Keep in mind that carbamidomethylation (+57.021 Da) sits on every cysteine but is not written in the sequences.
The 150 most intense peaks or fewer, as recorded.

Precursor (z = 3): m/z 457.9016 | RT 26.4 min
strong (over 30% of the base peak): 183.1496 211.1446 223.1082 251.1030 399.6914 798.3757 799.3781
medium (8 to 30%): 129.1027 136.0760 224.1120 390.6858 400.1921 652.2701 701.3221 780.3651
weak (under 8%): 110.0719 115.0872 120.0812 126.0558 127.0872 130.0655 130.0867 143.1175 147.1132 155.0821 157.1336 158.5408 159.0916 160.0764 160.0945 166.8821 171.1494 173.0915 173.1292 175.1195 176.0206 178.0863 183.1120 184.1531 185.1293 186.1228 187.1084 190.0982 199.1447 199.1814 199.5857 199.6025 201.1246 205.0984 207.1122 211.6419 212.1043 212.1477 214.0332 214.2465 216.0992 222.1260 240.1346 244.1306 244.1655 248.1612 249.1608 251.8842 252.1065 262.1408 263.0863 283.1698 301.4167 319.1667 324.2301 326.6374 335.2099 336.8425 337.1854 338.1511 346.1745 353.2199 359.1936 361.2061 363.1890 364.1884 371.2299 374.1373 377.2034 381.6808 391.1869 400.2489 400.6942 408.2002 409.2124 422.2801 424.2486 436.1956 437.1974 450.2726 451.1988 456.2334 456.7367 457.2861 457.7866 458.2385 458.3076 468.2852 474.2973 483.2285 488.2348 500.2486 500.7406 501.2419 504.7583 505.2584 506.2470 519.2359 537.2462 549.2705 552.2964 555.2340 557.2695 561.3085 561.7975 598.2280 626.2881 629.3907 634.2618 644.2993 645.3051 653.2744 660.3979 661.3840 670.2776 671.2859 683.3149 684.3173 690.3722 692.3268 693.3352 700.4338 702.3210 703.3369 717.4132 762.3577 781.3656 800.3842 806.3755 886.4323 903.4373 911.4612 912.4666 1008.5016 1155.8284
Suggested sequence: SYIPLPGSGHTDK, very high
PTMs: none; Molecular formula: C61H94N16O20; Monoisotopic mass: 1370.6830 Da; Cleavages seen: 11 of 12; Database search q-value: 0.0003; Protein's organism: Danio rerio; Termini: one end was not made by the enzyme; Order taken from the database: S1-Y2
Identified fragments: 110.0719 -> imm(H) | 127.0872 -> int. PG-CO | 129.1027 -> y1-H2O | 130.0867 -> y1-NH3 | 136.0760 -> imm(Y) | 147.1132 -> y1 | 155.0821 -> int. PG | 173.0915 -> y3-H2O²⁺ | 183.1496 -> int. IP-CO | 184.1531 -> int. IP-CO iso1 | 211.1446 -> int. IP | 212.1477 -> int. IP iso1 | 223.1082 -> a2 | 224.1120 -> a2 iso1 | 244.1306 -> y2-H2O | 251.1030 -> b2 | 252.1065 -> b2 iso1 | 262.1408 -> y2 | 324.2301 -> int. IPL | 336.8425 -> y10³⁺ | 346.1745 -> b3-H2O | 363.1890 -> y3 | 364.1884 -> b3 | 390.6858 -> y8-H2O²⁺ | 391.1869 -> y8-H2O²⁺ iso1 | 399.6914 -> y8²⁺ | 400.1921 -> y8²⁺ iso1 | 400.6942 -> y8²⁺ iso2 | 436.1956 -> int. PGSGH | 437.1974 -> int. PGSGH iso1 | 456.2334 -> y9²⁺ | 456.7367 -> y9²⁺ iso1 | 500.2486 -> y4 | 504.7583 -> y10²⁺ | 505.2584 -> y10²⁺ iso1 | 537.2462 -> int. PGSGHT | 552.2964 -> y11-H2O²⁺ | 557.2695 -> y5 | 561.3085 -> y11²⁺ | 626.2881 -> y6-H2O | 644.2993 -> y6 | 645.3051 -> y6 iso1 | 683.3149 -> y7-H2O | 684.3173 -> y7-H2O iso1 | 701.3221 -> y7 | 702.3210 -> y7 iso1 | 780.3651 -> y8-H2O | 781.3656 -> y8-H2O iso1 | 798.3757 -> y8 | 799.3781 -> y8 iso1 | 800.3842 -> y8 iso2 | 911.4612 -> y9 | 912.4666 -> y9 iso1

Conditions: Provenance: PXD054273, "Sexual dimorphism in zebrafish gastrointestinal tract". Sample: Danio rerio. Recorded for this sample: material: gastrointestinal tract. Proteolytic enzyme: trypsin. Run on Q Exactive HF, fragmented with HCD.